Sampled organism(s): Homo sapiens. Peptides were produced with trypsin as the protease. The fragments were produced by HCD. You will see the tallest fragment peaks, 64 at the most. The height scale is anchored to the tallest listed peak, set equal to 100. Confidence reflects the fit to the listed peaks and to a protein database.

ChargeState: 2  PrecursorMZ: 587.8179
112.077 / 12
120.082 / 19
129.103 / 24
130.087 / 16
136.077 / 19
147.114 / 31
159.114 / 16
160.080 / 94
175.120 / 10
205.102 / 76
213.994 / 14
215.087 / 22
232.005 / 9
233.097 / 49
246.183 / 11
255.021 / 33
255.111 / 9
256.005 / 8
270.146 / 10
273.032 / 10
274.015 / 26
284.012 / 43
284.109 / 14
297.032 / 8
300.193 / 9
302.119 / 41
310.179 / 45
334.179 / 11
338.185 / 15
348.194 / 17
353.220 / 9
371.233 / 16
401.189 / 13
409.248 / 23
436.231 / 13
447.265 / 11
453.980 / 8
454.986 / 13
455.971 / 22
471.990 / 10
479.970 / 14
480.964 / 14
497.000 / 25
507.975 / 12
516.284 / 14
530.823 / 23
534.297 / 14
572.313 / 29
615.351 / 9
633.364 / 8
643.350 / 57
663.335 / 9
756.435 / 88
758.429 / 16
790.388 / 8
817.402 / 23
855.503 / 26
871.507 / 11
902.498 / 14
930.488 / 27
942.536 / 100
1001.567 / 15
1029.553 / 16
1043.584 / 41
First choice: MTSVIAYVYK
Est. probability: 0.99
Lower-ranked matches: none found
Elemental formula: C55H87N11O15S
Precursor error: +9.2 ppm
Cleavages seen: 9 of 9
Protein match: Plexin-A4 (PLXNA4, Q9HCM2)
Position in protein: 432-441
Species: Homo sapiens
Residues whose order the peaks leave open: none
Explained peaks:
- 147.11: y(1) +K
- 310.18: y(2) +Y
- 409.25: y(3) +V
- 572.31: y(4) +Y
- 643.35: y(5) +A
- 756.44: y(6) +I
- 855.50: y(7) +V
- 942.54: y(8) +S
- 1043.58: y(9) +T
- 233.10: b(2) +MT
- 129.10: y(1)-H2O
- 130.09: y(1)-NH3
- 215.09: b(2)-H2O
- 302.12: b(3)-H2O
- 401.19: b(4)-H2O
- 205.10: a(2)
- 300.19: internal SVI
- 334.18: internal AYV
- 348.19: internal IAY
- 371.23: internal SVIA
- 447.27: internal VIAY
- 136.08: imm Y